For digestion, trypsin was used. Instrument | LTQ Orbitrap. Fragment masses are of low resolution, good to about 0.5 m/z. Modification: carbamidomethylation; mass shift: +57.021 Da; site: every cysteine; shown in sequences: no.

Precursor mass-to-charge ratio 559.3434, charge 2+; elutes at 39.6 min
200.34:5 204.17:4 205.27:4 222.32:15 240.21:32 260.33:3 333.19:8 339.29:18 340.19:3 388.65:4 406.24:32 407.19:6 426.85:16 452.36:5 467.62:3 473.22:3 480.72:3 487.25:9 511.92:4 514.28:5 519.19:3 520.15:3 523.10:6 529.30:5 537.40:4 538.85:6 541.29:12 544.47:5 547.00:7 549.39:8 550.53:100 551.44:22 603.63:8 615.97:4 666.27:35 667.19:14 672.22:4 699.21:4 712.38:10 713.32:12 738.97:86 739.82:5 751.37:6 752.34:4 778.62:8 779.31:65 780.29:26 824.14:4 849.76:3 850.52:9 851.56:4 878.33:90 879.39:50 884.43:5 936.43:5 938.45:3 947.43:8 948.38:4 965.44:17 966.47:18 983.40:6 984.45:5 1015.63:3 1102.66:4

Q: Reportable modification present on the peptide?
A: Yes, modified as follows: a heavy SILAC label on R1 and a heavy SILAC label on K9.

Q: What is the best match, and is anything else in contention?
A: R(+6)QDLFIVSK(+6)
Reliability: 99%
Also possible: none

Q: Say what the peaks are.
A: {"y2": 240.21, "y3": 339.29, "b3": 406.24, "b3 iso1": 407.19, "y4": 452.36, "b4": 519.19, "precursor-H2O²⁺": 550.53, "b5": 666.27, "b5 iso1": 667.19, "y6": 712.38, "a6": 751.37, "b6": 779.31, "b6 iso1": 780.29, "a7": 850.52, "b7": 878.33, "b7 iso1": 879.39, "y8-NH3": 938.45, "b8-H2O": 947.43, "b8": 965.44}

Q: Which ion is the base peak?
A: The peak at m/z 550.53 is assigned to precursor-H2O²⁺, which represents the whole peptide after loss of water.

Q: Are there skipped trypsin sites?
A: No missed cleavages.

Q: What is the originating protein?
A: Aldo-keto reductase family 1 member B1 (Akr1b1, P45376), residues 70 to 78.